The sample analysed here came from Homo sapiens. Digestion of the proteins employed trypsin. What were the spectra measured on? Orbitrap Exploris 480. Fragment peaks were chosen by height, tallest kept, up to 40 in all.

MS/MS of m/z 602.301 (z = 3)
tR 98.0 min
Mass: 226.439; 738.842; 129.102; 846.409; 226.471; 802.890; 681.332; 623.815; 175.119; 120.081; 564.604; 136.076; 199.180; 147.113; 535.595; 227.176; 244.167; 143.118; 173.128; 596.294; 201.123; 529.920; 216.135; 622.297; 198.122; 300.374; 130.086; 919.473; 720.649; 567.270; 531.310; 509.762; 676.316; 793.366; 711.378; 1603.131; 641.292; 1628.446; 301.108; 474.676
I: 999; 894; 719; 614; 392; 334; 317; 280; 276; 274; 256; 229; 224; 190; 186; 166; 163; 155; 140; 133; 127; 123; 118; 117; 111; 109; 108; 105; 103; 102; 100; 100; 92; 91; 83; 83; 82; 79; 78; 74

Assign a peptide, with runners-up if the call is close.
#1 LSKDDIDRMVQEAER	0.99

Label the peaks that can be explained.
738.842 y12++
846.409 y14++
802.890 y13++
681.332 y11++
623.815 y10++
175.119 y1+
564.604 y14+++
535.595 y13+++
173.128 a2+
596.294 p-H2O+++
201.123 b2+
567.270 y9++
509.762 y8++